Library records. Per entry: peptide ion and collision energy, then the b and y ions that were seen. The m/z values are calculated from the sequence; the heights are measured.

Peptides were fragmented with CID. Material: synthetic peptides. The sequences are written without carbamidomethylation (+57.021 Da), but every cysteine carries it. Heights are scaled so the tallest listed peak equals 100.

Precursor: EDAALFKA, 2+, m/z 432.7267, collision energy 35
218.150 30.0% y2
245.077 2.0% b2
310.692 3.0% y6++
316.114 3.0% b3
365.218 100.0% y3
387.151 3.0% b4
388.203 10.0% b7++
478.302 53.0% y4
500.235 3.0% b5
549.340 9.0% y5
620.377 6.0% y6
647.304 4.0% b6
775.398 2.0% b7

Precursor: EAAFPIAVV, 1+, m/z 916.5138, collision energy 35
401.276 7.0% y4
419.193 3.0% b4
498.329 71.0% y5
516.245 2.0% b5
629.329 20.0% b6
645.397 20.0% y6
700.366 60.0% b7
716.434 8.0% y7
799.435 100.0% b8

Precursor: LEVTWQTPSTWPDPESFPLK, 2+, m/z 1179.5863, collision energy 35
357.250 6.0% y3
443.250 2.0% b4
504.318 3.0% y4
591.350 7.0% y5
629.329 5.0% b5
658.830 1.0% y11++
750.872 1.0% y13++
757.388 8.0% b6
817.445 40.0% y7
858.436 14.0% b7
932.472 2.0% y8
955.488 1.0% b8
958.465 5.0% y16++
1008.989 5.0% y17++
1029.525 75.0% y9
1042.520 3.0% b9
1058.523 7.0% y18++
1123.044 2.0% y19++
1143.568 15.0% b10
1215.604 24.0% y10
1316.652 6.0% y11
1329.647 24.0% b11
1403.684 7.0% y12
1426.700 2.0% b12
1500.737 100.0% y13
1541.727 11.0% b13
1601.785 37.0% y14
1729.843 12.0% y15
1767.822 2.0% b15
1854.854 2.0% b16
1915.922 3.0% y16

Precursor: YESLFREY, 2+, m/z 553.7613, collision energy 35
182.081 4.0% y1
293.113 55.0% b2
311.124 2.0% y2
380.145 9.0% b3
398.703 6.0% b6++
463.224 5.0% b7++
467.225 13.0% y3
493.229 6.0% b4
614.293 32.0% y4
640.298 2.0% b5
727.377 12.0% y5
796.399 16.0% b6
814.409 100.0% y6
925.441 11.0% b7
943.452 4.0% y7

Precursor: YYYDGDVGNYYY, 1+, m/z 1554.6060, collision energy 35
490.197 3.0% b3
605.224 5.0% b4
662.246 2.0% b5
679.272 3.0% y5
777.273 13.0% b6
778.341 18.0% y6
876.341 26.0% b7
893.368 2.0% y7
933.362 11.0% b8
950.389 13.0% y8
1047.405 37.0% b9
1065.416 8.0% y9
1210.469 100.0% b10
1228.479 24.0% y10
1373.532 82.0% b11
1391.543 1.0% y11

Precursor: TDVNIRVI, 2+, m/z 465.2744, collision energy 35
132.102 1.0% y1
217.082 47.0% b2
231.170 18.0% y2
316.150 30.0% b3
350.193 7.0% b6++
357.237 27.0% y6++
387.271 71.0% y3
399.727 46.0% b7++
414.751 2.0% y7++
430.193 16.0% b4
500.355 36.0% y4
543.277 24.0% b5
614.398 100.0% y5
699.378 29.0% b6
713.467 97.0% y6
798.447 27.0% b7
828.494 3.0% y7

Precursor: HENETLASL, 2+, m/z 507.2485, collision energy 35
219.134 36.0% y2
290.171 12.0% y3
362.667 5.0% b6++
398.185 37.0% b7++
403.255 3.0% y4
441.701 100.0% b8++
510.194 2.0% b4
611.242 9.0% b5
724.326 46.0% b6
795.363 77.0% b7
882.395 24.0% b8

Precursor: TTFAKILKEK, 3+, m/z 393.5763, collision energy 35
147.113 2.3% y1
203.103 14.8% b2
315.713 3.4% y5++
331.697 2.3% b6++
379.760 3.4% y6++
404.250 2.3% y3
415.279 9.1% y7++
488.813 100.0% y8++
516.808 3.4% b9++
517.334 4.5% y4
539.337 11.4% y9++
630.419 1.1% y5

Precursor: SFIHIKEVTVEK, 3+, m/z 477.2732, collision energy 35
235.108 8.0% b2
276.155 2.0% y2
363.719 3.0% b6++
375.224 2.0% y3
416.742 4.0% y7++
428.240 3.0% b7++
485.251 2.0% b4
541.814 20.0% y9++
575.340 4.0% y5
598.335 100.0% b5
642.353 2.0% b11++
671.890 4.0% y11++
704.383 6.0% y6
832.477 2.0% y7
945.562 2.0% y8

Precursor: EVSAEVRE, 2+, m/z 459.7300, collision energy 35
148.060 6.2% y1
229.118 18.5% b2
302.158 4.6% y5++
304.162 100.0% y2
316.150 3.1% b3
345.674 73.8% y6++
386.203 7.7% b7++
387.187 7.7% b4
395.209 9.2% y7++
403.230 92.3% y3
516.230 6.2% b5
532.273 86.1% y4
603.310 20.0% y5
615.298 6.2% b6
690.342 61.5% y6
771.400 6.2% b7

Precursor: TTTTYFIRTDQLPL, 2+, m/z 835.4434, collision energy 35
342.239 8.0% y3
470.297 1.0% y4
568.261 2.0% b5
585.324 1.0% y5
664.828 4.0% b11++
686.372 5.0% y6
715.330 2.0% b6
721.370 22.0% b12++
734.396 3.0% y12++
769.896 13.0% b13++
842.473 17.0% y7
955.557 11.0% y8
984.515 12.0% b8
1085.563 6.0% b9
1102.625 16.0% y9
1200.589 6.0% b10
1265.689 3.0% y10
1328.648 20.0% b11
1366.737 1.0% y11
1441.732 100.0% b12

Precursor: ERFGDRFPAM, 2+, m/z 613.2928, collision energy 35
286.151 6.0% b2
318.148 8.0% y3
381.188 13.0% b6++
433.219 1.0% b3
454.722 8.0% b7++
465.217 7.0% y4
490.241 4.0% b4
503.249 2.0% b8++
538.767 15.0% b9++
548.771 100.0% y9++
605.268 50.0% b5
621.318 33.0% y5
736.345 2.0% y6
761.369 3.0% b6
793.366 6.0% y7
940.435 19.0% y8

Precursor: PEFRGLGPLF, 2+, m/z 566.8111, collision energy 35
166.086 4.1% y1
227.103 9.6% b2
279.170 2.7% y2
374.171 1.4% b3
376.223 8.2% y3
379.203 2.7% b7++
427.730 35.6% b8++
433.245 13.7% y4
453.763 1.4% y8++
484.272 100.0% b9++
518.285 1.4% y9++
530.272 8.2% b4
546.329 2.7% y5
587.294 2.7% b5
603.350 2.7% y6
700.378 34.3% b6
757.399 26.0% b7
759.451 4.1% y7
854.452 2.7% b8
906.520 23.3% y8
967.536 16.4% b9
1035.562 4.1% y9